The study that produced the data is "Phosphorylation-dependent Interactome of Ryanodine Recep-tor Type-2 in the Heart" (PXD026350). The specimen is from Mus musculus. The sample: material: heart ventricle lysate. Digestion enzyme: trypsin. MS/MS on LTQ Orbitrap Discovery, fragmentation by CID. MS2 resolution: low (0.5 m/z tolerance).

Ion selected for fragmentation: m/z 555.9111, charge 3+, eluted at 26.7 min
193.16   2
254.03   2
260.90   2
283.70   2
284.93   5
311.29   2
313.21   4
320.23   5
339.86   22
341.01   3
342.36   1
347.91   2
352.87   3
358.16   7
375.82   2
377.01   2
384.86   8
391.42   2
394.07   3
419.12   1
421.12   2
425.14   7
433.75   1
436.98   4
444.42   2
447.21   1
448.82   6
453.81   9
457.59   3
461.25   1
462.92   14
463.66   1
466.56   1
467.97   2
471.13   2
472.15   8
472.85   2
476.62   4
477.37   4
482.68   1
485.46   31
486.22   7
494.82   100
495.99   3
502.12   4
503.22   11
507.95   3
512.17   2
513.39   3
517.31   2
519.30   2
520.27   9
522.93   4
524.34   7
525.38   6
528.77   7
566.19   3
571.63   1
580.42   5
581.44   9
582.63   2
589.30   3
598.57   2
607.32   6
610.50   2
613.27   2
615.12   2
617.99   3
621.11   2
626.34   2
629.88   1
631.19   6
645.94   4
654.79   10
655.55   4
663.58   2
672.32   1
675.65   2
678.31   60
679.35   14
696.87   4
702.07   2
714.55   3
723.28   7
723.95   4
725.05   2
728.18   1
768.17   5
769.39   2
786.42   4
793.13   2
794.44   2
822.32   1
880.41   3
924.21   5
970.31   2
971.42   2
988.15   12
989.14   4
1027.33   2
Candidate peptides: {"(+57.02)-YHGHSM(+15.99)SDPGVSYR": 0.80}
Explained peaks:
mz,ion
193.16,a1
339.86,y6²⁺
358.16,b2
425.14,y3
494.82,b8²⁺
524.34,y4
581.44,y5
582.63,y5+i
626.34,y11²⁺
654.79,y12²⁺
678.31,y6
679.35,y6+i
786.42,b6
880.41,y8
988.15,b8
989.14,b8+i
1027.33,y9